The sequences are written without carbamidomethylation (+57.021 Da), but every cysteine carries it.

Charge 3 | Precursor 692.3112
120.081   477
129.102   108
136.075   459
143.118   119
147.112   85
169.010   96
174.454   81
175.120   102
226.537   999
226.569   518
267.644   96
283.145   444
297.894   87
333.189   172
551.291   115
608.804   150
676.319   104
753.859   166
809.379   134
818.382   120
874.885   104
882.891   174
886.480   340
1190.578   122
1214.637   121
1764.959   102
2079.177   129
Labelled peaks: 175.12 y1+ +R; 333.19 y3+ +SA; 676.32 y6+ +DLD; 1190.58 y11+; 753.86 y15++; 818.38 y16++ +E; 882.89 y17++ +E; 809.38 y16-H2O++; 283.15 a2+; 120.08 imm. F; 136.08 imm. Y
First choice: FYEEGGTTGEAEKDLDSAR (90%)
PTMs: none; Formula: C87H131N23O36; Monoisotopic mass: 2073.9127 Da; Precursor error: -0.5 ppm; Explained intensity: 43%; Neutral mass: 2073.912 Da; Stretches of unproven order: F1-Y2, G5-T8, G9-K13, D14-D16, S17-A18

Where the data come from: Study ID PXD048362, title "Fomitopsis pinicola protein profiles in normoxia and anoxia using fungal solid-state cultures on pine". Sample origin: Fomitopsis pinicola. Digested with trypsin. Acquired on Orbitrap Exploris 480.